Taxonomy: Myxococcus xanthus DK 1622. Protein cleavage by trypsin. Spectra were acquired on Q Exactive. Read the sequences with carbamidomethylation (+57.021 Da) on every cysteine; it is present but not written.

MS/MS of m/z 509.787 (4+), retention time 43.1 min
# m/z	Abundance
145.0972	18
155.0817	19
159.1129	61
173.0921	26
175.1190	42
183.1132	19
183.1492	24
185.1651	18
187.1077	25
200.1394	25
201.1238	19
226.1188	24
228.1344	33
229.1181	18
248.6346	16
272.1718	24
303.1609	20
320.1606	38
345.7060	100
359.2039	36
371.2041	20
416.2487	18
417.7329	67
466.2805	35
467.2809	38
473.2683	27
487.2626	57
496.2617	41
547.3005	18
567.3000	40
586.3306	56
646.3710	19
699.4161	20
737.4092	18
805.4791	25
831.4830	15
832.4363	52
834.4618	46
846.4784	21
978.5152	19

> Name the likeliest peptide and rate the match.
VDRHPLLNLGSPGLAHSPR
Probability: 99%
Lower-ranked matches: none close

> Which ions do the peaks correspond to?
mz,ion
417.73,y8^2
834.46,y8
175.12,y1
496.26,y4
567.30,y5
359.20,y3
473.27,b8^2
187.11,a2
272.17,y2
303.16,b5^2
371.20,b3
978.52,y10
416.25,b7^2
737.41,y7
248.63,y4^2
831.48,b7
Probably co-isolated: TAFLVGGTPR, 2+, precursor 509.79. Ions: b2 173.09, b3 320.16, y5 487.26, y6 586.33, y7 699.42, y8 846.48